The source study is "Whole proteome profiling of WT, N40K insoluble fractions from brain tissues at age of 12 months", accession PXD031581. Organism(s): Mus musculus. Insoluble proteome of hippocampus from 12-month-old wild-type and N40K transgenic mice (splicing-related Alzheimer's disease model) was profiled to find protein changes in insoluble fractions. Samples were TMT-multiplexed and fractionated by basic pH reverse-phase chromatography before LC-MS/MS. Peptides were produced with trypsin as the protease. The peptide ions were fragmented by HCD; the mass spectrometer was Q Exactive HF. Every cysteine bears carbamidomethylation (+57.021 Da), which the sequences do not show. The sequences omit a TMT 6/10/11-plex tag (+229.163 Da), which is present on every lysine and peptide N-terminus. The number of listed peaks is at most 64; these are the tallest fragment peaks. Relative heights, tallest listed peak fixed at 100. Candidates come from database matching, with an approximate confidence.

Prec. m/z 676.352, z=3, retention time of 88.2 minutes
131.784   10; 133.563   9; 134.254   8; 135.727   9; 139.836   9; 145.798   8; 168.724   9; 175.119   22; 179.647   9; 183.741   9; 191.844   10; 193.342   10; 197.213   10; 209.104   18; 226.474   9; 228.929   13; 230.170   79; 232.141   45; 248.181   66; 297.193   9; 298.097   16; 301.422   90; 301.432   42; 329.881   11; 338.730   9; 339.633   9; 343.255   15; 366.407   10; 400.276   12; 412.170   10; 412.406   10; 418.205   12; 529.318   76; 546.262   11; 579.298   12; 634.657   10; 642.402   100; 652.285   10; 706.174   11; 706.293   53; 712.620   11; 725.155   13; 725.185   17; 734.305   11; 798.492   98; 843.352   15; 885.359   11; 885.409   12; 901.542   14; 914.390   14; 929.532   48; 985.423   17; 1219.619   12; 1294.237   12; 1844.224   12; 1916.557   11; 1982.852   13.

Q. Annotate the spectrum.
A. [(175.119, "y1+ +R"), (232.141, "y2+ +G"), (418.205, "y4+ +GE"), (546.262, "y5+ +Q"), (706.293, "y6+ +C"), (843.352, "y7+ +H"), (914.390, "y8+ +A"), (985.423, "y9+ +A"), (343.255, "b1+ +I"), (400.276, "b2+ +G"), (529.318, "b3+ +E"), (642.402, "b4+ +L"), (798.492, "b6+ +VG"), (929.532, "b7+ +M"), (901.542, "a7+"), (209.104, "int(AH)"), (298.097, "int(HC)"), (230.170, "tag ion")]

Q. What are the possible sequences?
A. IGELVGMLAAHCQGEGR [firm]

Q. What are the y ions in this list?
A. y1, y2, y4, y5, y6, y7, y8 and y9.

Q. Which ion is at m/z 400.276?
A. That's b2+ at m/z 400.276, in other words the first 2 residues (IG), charge 1+.